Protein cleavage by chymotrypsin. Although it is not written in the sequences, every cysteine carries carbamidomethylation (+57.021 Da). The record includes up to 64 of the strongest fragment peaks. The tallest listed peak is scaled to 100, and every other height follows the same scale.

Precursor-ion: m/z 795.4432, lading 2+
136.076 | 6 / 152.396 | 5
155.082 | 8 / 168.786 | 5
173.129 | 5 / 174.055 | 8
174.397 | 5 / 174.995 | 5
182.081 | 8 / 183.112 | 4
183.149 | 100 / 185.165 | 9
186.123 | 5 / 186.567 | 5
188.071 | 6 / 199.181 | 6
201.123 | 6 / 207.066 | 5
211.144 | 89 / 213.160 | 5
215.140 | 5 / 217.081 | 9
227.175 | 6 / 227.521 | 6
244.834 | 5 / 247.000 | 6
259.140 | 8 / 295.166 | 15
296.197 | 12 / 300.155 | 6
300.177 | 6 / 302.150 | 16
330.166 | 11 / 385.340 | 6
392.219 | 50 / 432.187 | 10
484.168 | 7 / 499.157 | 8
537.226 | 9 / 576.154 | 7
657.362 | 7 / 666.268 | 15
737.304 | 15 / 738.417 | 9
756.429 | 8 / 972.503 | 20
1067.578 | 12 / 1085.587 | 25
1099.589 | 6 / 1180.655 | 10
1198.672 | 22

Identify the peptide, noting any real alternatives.
IGKEQTVSELLPIY
Confidence: 99%
Other possibilities: none close

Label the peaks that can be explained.
136.076 Imm-Y
182.081 y1
295.166 y2
330.166 internal-SEL
392.219 y3
657.362 b6
738.417 b7-H2O
756.429 b7
972.503 b9
1067.578 b10-H2O
1085.587 b10
1180.655 b11-H2O
1198.672 b11